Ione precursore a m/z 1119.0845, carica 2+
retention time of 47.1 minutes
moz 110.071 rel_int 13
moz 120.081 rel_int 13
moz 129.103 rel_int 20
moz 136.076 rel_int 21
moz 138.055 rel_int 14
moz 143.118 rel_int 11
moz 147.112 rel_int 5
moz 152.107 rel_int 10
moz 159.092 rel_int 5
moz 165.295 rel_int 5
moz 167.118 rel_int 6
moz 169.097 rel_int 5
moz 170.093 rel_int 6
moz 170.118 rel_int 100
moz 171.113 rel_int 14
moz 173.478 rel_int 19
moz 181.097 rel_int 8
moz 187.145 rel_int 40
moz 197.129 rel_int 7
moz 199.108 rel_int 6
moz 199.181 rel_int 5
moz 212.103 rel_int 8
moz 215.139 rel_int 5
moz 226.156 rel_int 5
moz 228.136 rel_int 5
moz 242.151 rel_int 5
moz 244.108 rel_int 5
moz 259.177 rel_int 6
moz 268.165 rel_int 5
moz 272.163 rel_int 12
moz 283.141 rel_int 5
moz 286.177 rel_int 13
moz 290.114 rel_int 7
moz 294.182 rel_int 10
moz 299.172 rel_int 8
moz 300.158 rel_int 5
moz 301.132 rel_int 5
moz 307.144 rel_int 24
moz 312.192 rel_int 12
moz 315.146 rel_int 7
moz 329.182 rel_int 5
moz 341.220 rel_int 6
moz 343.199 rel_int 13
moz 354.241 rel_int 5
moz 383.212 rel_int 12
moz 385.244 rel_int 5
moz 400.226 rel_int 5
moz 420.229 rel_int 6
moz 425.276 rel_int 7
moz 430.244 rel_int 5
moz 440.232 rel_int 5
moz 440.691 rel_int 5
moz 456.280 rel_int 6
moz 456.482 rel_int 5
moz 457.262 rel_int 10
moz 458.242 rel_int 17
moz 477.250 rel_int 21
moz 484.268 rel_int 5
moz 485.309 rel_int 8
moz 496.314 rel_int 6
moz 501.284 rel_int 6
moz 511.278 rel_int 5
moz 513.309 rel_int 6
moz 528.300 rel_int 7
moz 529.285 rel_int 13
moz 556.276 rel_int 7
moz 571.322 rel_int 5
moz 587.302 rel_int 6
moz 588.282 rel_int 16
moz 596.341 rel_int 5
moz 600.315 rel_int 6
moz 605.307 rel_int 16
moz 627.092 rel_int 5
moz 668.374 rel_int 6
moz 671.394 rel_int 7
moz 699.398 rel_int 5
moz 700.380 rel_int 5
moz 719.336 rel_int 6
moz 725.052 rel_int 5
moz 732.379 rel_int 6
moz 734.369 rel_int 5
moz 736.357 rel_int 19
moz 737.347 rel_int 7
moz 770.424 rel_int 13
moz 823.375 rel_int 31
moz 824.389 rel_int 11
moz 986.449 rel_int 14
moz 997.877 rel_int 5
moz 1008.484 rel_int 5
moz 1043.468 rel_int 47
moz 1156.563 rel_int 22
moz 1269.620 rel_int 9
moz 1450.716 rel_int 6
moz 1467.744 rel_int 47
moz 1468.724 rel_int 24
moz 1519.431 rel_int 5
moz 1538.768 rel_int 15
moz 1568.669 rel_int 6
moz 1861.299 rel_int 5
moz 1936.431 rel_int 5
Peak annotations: 147.112 [y(1) +K], 307.144 [y(2) +C(+57.02)], 420.229 [y(3) +L], 477.250 [y(4) +G], 605.307 [y(5) +Q], 736.357 [y(6) +M], 823.375 [y(7) +S], 986.449 [y(8) +Y], 1043.468 [y(9) +G], 1156.563 [y(10) +I], 1269.620 [y(11) +L], 1467.744 [y(13) +PT], 734.369 [y(13) 2+], 1538.768 [y(14) +A], 171.113 [b(2) +GL], 242.151 [b(3) +A], 456.280 [b(4) +K(+86.04)], 513.309 [b(5) +G], 770.424 [b(7) +WA], 129.103 [y(1)-H2O], 290.114 [y(2)-NH3], 588.282 [y(5)-NH3], 719.336 [y(6)-NH3], 1450.716 [y(13)-NH3], 143.118 [a(2)], 485.309 [a(5)], 294.182 [int PTL-H2O], 299.172 [int QGL], 312.192 [int PTL], 315.146 [int GWA], 343.199 [int AK(+86.04)G], 385.244 [int TLIG], 425.276 [int PTLI], 458.242 [int K(+86.04)GW], 136.076 [Y immonium], 159.092 [W immonium]
Proposed peptide: GLAK(+86.04)GWAPTLIGYSMQGLC(+57.02)K
Est. probability: 90%
Modified residues: hydroxyisobutyrylation on K4 and carbamidomethylation on C19 | Formula: C101H161N25O28S2 | Theoretical neutral mass: 2236.1384 Da | Precursor error: +7.2 ppm | Explained intensity: 46% | Bond coverage: 17 of 19 | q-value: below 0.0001 | Source protein: Solute carrier family 25 member 3 (Slc25a3, Q8VEM8) | Residues: 113-132

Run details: Derived from Mus musculus. Digestion of the proteins employed trypsin. Instrument used: Q Exactive Plus. Fragmentation used: HCD.